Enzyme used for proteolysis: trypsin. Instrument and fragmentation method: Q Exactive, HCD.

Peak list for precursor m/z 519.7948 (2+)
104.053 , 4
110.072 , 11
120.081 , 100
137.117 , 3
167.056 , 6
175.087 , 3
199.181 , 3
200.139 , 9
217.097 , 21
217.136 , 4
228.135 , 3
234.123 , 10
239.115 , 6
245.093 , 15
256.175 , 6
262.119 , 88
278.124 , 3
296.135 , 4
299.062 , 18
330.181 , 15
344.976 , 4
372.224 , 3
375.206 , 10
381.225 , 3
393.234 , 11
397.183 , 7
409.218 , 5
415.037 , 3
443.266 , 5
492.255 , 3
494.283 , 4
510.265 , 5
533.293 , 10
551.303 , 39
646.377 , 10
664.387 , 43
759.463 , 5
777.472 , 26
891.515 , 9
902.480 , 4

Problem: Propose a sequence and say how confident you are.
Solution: FNILGTHTK[Label:13C(6)15N(2)] (near certain, 99%)

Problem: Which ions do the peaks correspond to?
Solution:
256.175 y2 +TK[Label:13C(6)15N(2)]
393.234 y3 +H
494.283 y4 +T
551.303 y5 +G
664.387 y6 +L
777.472 y7 +I
891.515 y8 +N
262.119 b2 +FN
375.206 b3 +I
137.117 y1-H2O
533.293 y5-H2O
646.377 y6-H2O
759.463 y7-H2O
245.093 b2-NH3
234.123 a2
200.139 internal NI-CO
228.135 internal NI
239.115 internal TH
278.124 internal GTH-H2O
296.135 internal GTH
397.183 internal GTHT
409.218 internal LGTH
110.072 immonium H
120.081 immonium F

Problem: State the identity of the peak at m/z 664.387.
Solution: The ion observed at m/z 664.387 is y6. It represents the last 6 residues (LGTHTK), charge 1+.

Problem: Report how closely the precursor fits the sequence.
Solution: Theory gives m/z 519.7947; the error is then +0.1 ppm.

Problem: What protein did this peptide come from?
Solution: Signal transducer and activator of transcription 1-alpha/beta (STAT1, P42224), residues 380 to 388.

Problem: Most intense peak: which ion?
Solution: That peak, m/z 120.081, is immonium F: the immonium ion of phenylalanine.